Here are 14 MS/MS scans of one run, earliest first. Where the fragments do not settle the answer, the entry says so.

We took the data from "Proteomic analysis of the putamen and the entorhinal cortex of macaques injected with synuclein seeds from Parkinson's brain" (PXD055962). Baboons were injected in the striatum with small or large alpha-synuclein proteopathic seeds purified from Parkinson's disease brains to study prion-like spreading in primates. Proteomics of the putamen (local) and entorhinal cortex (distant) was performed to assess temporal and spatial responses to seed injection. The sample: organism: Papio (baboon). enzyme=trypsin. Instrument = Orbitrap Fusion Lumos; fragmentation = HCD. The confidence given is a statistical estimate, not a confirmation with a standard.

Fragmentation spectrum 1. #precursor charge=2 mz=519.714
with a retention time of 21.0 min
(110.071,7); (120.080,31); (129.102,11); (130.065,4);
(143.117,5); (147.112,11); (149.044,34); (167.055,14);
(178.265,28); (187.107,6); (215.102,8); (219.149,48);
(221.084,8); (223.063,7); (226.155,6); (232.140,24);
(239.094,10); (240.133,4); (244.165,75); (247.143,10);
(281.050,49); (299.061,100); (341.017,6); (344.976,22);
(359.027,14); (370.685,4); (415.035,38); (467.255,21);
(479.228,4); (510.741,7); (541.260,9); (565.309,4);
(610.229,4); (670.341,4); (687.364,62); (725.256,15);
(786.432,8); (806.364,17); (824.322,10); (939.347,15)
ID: VDVDC(pam)C(cam)EK
Match probability: 40%
Other possibilities: another sequence or form (60%)
Assigned peaks: 129.102 [y1-18], 147.112 [y1], 187.107 [a2], 215.102 [b2], 610.229 [y4], 725.256 [y5], 824.322 [y6], 939.347 [y7]

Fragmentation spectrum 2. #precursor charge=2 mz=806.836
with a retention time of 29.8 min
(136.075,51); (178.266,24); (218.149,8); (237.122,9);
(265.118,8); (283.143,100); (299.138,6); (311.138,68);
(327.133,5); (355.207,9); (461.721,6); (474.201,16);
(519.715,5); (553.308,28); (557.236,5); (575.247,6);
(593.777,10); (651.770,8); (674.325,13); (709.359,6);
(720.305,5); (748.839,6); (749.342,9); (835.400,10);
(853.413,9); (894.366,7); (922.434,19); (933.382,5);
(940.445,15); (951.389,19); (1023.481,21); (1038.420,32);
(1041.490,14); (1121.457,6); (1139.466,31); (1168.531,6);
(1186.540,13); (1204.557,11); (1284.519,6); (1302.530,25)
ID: FYYTSGSSS(ph)PTHAK
Match probability: 95%
Other possibilities: -
Assigned peaks: 136.075 [Y immonium], 218.149 [y2], 237.122 [internal-YT-28], 265.118 [internal-YT], 283.143 [a2], 299.138 [internal-YY-28], 311.138 [b2], 327.133 [internal-YY], 355.207 [y3], 474.201 [b3], 519.715 [y10^2+], 553.308 [y5], 557.236 [b4-18], 575.247 [b4], 651.770 [y12^2+], 709.359 [y7-98], 720.305 [y6], 853.413 [y9-98], 894.366 [y8], 933.382 [y9-18], 940.445 [y10-98], 951.389 [y9], 1038.420 [y10], 1041.490 [y11-98], 1121.457 [y11-18], 1139.466 [y11], 1204.557 [y12-98], 1284.519 [y12-18], 1302.530 [y12]

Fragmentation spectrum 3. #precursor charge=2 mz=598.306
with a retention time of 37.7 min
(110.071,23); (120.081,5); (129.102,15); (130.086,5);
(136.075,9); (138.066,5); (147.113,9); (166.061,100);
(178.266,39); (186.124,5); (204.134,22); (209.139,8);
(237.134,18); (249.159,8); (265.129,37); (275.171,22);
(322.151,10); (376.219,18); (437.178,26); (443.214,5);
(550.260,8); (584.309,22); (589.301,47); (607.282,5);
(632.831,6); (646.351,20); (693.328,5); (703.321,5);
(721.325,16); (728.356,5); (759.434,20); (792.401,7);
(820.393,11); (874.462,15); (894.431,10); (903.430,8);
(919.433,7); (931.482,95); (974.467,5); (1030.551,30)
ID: (fo)-HVGDLGNVTAGK
Match probability: 85%
Other possibilities: another sequence or form (15%)
Assigned peaks: 110.071 [H immonium], 129.102 [y1-18], 130.086 [y1-17], 138.066 [a1], 147.113 [y1], 166.061 [b1], 186.124 [y2-18], 204.134 [y2], 237.134 [a2], 265.129 [b2], 275.171 [y3], 322.151 [b3], 376.219 [y4], 437.178 [b4], 550.260 [b5], 589.301 [parent-18^2+], 607.282 [b6], 646.351 [y7], 693.328 [a7], 703.321 [b7-18], 721.325 [b7], 759.434 [y8], 792.401 [a8], 820.393 [b8], 874.462 [y9], 903.430 [b9-18], 931.482 [y10], 974.467 [b10-18], 1030.551 [y11]

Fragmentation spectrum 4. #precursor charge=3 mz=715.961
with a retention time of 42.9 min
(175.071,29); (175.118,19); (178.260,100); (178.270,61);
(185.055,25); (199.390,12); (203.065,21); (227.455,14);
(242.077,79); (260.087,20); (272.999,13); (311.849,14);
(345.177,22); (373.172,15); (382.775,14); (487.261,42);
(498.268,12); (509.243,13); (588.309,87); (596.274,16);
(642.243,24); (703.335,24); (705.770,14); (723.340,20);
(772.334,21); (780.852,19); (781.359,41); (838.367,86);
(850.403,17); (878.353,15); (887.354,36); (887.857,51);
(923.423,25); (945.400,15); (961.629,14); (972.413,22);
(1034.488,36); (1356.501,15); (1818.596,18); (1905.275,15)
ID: DSGLDDGRES(ph)PSFDTPSQR
Match probability: 98%
Other possibilities: -
Assigned peaks: 175.071 [a2], 175.118 [y1], 185.055 [b2-18], 203.065 [b2], 242.077 [b3-18], 260.087 [b3], 345.177 [a4], 373.172 [b4], 487.261 [y4], 588.309 [y5], 703.335 [y6], 723.340 [y13-98^2+], 772.334 [y13^2+], 780.852 [y14-98^2+], 838.367 [y15-98^2+], 850.403 [y7], 878.353 [y15-18^2+], 887.354 [y15^2+], 887.857 [y15^2+ isotope], 923.423 [y17-98^2+], 972.413 [y17^2+], 1034.488 [y9]

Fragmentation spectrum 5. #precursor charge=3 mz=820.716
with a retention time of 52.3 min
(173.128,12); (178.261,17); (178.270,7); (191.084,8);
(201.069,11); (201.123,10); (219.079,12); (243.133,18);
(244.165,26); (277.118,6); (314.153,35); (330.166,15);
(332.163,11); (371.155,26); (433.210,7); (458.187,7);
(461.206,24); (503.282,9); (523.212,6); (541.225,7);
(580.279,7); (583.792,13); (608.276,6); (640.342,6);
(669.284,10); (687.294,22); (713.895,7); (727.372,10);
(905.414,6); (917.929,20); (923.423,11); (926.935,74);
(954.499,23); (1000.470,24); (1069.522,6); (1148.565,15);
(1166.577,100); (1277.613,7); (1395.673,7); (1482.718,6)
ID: MSLEFPTGDSTQPNGGLSHTGTPK with an M+1 precursor
Match probability: 90%
Other possibilities: -
Assigned peaks: 191.084 [a2], 201.069 [b2-18], 219.079 [b2], 244.165 [y2], 314.153 [b3-18], 330.166 [internal-SLE], 332.163 [b3], 371.155 [internal-PTGD], 433.210 [a4], 458.187 [internal-PTGDS], 461.206 [b4], 503.282 [y5], 580.279 [a5], 608.276 [b5], 640.342 [y6], 727.372 [y7], 917.929 [y19-17^2+], 954.499 [y10], 1148.565 [y12-17]

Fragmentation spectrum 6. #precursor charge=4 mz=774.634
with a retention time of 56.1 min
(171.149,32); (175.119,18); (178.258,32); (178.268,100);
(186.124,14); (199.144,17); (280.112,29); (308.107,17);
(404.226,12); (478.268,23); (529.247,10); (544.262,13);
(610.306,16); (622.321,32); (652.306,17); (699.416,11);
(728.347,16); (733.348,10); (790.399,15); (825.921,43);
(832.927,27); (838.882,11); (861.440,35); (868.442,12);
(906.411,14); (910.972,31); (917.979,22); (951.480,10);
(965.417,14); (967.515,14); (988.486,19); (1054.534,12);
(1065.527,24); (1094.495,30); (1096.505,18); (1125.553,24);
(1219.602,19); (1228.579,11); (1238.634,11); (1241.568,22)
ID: unassigned

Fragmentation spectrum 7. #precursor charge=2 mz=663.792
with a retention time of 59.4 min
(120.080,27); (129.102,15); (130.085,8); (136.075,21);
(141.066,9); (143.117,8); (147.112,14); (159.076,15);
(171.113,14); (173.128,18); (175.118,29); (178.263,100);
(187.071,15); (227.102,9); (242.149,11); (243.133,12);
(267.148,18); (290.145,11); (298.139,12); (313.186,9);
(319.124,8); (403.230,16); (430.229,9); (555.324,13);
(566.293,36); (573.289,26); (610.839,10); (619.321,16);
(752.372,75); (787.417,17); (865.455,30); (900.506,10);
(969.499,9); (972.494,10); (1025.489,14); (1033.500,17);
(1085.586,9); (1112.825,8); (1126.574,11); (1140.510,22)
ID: GEDC(cam)LWYLDR
Match probability: 99%
Other possibilities: -
Termini: one end was not made by the enzyme
Assigned peaks: 136.075 [Y immonium], 159.076 [a2], 175.118 [y1], 187.071 [b2], 290.145 [y2], 403.230 [y3], 566.293 [y4], 752.372 [y5], 865.455 [y6], 1025.489 [y7], 1140.510 [y8]

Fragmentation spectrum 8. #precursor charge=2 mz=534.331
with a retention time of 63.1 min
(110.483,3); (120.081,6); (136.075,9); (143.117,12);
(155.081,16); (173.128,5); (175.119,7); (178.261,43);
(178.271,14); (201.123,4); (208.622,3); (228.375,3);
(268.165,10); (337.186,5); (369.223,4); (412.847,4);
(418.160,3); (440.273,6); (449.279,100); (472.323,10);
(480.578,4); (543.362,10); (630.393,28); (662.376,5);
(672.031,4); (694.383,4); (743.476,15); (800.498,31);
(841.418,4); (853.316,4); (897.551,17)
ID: GLPGLSAALLR
Match probability: 99%
Other possibilities: -
Termini: one end was not made by the enzyme
Assigned peaks: 143.117 [a2], 155.081 [internal-PG], 173.128 [internal-LS-28], 175.119 [y1], 201.123 [internal-LS], 268.165 [b3], 440.273 [y9-18^2+], 449.279 [y9^2+], 472.323 [y4], 543.362 [y5], 630.393 [y6], 743.476 [y7], 800.498 [y8], 897.551 [y9]

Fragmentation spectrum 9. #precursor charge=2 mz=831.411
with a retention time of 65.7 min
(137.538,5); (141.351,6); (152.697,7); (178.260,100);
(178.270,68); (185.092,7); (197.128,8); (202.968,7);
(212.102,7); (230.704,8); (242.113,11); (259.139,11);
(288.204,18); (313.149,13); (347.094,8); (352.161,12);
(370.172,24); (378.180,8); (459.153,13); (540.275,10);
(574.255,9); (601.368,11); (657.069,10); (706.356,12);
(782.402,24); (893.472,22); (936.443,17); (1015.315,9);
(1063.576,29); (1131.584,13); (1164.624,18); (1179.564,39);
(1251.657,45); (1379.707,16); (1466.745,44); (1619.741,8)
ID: (fo)-VNQIGSVTESLQAC(cam)K
Match probability: 70%
Other possibilities: (fo)-VNQIGSVTESIQAC(cam)K (20%)
Leucine and isoleucine cannot be told apart here.
Assigned peaks, taking the likeliest candidate: 242.113 [b2], 352.161 [b3-18], 370.172 [b3], 378.180 [y3], 540.275 [b5], 706.356 [y6], 936.443 [y8], 1179.564 [y11]

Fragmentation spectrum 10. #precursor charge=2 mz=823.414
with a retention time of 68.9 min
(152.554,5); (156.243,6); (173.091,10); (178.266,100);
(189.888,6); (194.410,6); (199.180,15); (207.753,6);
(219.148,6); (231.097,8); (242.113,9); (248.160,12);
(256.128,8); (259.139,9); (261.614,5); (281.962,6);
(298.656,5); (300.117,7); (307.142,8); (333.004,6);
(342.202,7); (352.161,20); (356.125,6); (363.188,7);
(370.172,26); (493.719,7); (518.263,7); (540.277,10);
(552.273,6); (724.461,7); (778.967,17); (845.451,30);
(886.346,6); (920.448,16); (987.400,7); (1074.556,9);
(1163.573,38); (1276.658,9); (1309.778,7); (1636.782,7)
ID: (fo)-VNQIGSVTEAIQAC(cam)K
Match probability: 35%
Other possibilities: another sequence or form (65%)
Assigned peaks: 242.113 [b2], 307.142 [y2], 352.161 [b3-18], 370.172 [b3], 540.277 [b5], 920.448 [y8], 1163.573 [y11], 1276.658 [y12]

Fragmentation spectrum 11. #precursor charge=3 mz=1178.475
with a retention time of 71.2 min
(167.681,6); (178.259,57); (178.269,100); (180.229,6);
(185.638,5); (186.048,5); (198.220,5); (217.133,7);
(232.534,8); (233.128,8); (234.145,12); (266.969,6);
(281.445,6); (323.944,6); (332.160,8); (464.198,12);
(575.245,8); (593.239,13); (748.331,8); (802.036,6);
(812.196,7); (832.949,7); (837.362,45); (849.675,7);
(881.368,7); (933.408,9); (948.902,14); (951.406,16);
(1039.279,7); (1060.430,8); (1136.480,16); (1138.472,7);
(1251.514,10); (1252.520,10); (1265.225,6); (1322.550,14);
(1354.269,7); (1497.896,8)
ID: GQPYATEWSDDESGNPFGGSEAN(deam)GGANPFEDDSK
Match probability: 90%
Other possibilities: -
Assigned peaks: 234.145 [y2], 332.160 [internal-PYA], 464.198 [y4], 575.245 [internal-PFGGSE], 593.239 [y5], 748.331 [internal-PYATEW], 837.362 [y7], 933.408 [b8], 948.902 [y19^2+], 951.406 [y8], 1136.480 [y11], 1251.514 [y12], 1252.520 [y12 isotope], 1322.550 [y13]

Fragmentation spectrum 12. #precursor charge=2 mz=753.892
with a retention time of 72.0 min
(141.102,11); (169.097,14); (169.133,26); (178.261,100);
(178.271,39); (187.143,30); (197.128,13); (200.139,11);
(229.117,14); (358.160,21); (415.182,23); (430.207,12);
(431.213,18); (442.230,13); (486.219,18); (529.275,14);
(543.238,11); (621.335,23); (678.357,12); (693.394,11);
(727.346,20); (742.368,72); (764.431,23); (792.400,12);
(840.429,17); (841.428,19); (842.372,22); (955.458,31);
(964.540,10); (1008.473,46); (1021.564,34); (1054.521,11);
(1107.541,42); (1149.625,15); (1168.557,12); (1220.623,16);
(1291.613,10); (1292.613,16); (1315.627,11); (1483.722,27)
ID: (fo)-TVEGAGSIAAATGFVK
Match probability: 40%
Other possibilities: another sequence or form (60%)
Assigned peaks: 229.117 [b2], 358.160 [b3], 415.182 [b4], 486.219 [b5], 543.238 [b6], 693.394 [y7], 764.431 [y8], 964.540 [y10], 1021.564 [y11], 1149.625 [y13]

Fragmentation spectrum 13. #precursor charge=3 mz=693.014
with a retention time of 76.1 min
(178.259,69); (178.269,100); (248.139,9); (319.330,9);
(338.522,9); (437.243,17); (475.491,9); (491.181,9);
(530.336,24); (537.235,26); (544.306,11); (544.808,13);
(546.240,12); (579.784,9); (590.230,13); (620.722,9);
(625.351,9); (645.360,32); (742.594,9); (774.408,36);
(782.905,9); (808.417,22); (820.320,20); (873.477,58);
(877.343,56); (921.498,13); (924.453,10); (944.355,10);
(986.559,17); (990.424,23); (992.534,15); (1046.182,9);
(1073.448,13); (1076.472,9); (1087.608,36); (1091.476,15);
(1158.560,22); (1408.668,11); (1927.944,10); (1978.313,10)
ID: M(ox)TD(-h2o)IMTEGITIVEDINKR
Match probability: 35%
Other possibilities: M(ox)T(-h2o)DIMTEGITIVEDINKR (20%); MT(-h2o)DIM(ox)TEGITIVEDINKR (20%); M(ox)TDIMT(-h2o)EGITIVEDINKR (5%); another sequence or form (20%)
The peaks do not settle the modification site.
Assigned peaks, taking the likeliest candidate: 437.243 [y7^2+], 530.336 [y4], 544.306 [y9^2+], 544.808 [y9^2+ isotope], 590.230 [b5], 645.360 [y5], 774.408 [y6], 820.320 [b7], 873.477 [y7], 877.343 [b8], 986.559 [y8], 990.424 [b9], 1087.608 [y9], 1091.476 [b10]

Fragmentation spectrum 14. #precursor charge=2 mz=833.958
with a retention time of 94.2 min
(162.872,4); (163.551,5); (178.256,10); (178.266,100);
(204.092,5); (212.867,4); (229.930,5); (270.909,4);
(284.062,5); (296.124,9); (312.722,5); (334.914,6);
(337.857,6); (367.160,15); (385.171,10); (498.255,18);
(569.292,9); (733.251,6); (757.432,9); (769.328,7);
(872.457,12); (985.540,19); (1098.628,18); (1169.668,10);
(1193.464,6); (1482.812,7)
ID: (fo)-TPSALAILDNANVLAR
Match probability: 40%
Other possibilities: another sequence or form (60%)
Assigned peaks: 296.124 [b3-18], 367.160 [b4-18], 385.171 [b4], 498.255 [b5], 569.292 [b6], 757.432 [y7], 872.457 [y8], 985.540 [y9], 1098.628 [y10], 1169.668 [y11]